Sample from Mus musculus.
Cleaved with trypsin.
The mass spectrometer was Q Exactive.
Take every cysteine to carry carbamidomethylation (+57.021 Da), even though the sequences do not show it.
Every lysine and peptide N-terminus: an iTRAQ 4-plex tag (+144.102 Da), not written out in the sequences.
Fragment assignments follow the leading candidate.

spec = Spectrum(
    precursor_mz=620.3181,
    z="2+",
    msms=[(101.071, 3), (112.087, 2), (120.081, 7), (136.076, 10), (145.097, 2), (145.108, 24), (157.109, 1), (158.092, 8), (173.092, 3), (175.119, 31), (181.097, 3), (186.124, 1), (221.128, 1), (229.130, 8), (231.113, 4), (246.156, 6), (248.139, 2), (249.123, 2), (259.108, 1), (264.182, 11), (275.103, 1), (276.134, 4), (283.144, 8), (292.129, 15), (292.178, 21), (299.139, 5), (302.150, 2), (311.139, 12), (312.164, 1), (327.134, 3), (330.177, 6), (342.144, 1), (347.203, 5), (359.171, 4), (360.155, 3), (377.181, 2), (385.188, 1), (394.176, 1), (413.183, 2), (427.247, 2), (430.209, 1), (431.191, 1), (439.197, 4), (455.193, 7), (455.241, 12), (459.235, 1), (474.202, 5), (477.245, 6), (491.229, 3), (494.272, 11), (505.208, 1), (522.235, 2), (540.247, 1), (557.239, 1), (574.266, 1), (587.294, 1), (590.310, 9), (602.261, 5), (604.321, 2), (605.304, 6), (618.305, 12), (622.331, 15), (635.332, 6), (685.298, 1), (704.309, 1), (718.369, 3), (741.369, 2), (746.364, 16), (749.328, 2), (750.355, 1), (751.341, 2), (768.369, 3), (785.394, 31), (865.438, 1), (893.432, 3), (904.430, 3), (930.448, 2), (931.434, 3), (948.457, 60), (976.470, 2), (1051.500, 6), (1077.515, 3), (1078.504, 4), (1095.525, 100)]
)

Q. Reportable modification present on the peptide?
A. No modification to report.

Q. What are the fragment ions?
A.
- 175.12: y1 +R
- 246.16: y2 +A
- 347.20: y3 +T
- 494.27: y4 +F
- 622.33: y5 +Q
- 785.39: y6 +Y
- 948.46: y7 +Y
- 292.18: b1 +F
- 455.24: b2 +Y
- 618.31: b3 +Y
- 746.36: b4 +Q
- 893.43: b5 +F
- 157.11: y1-H2O
- 158.09: y1-NH3
- 229.13: y2-NH3
- 330.18: y3-NH3
- 477.25: y4-NH3
- 604.32: y5-H2O
- 605.30: y5-NH3
- 768.37: y6-NH3
- 930.45: y7-H2O
- 931.43: y7-NH3
- 976.47: b6-H2O
- 264.18: a1
- 427.25: a2
- 590.31: a3
- 718.37: a4
- 865.44: a5
- 145.10: int. TA-CO
- 173.09: int. TA
- 221.13: int. FT-CO
- 231.11: int. FT-H2O
- 248.14: int. QF-CO
- 249.12: int. FT
- 276.13: int. QF
- 292.13: int. YQ
- 299.14: int. YY-CO
- 327.13: int. YY
- 359.17: int. QFT-H2O
- 377.18: int. QFT
- 439.20: int. YQF
- 455.19: int. YYQ
- 540.25: int. YQFT
- 602.26: int. YYQF
- 101.07: Imm-Q
- 112.09: Imm-R-NH3
- 120.08: Imm-F
- 136.08: Imm-Y
- 145.11: tag ion

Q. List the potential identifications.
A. FYYQFTAR
Match probability: 99%
Close rivals: none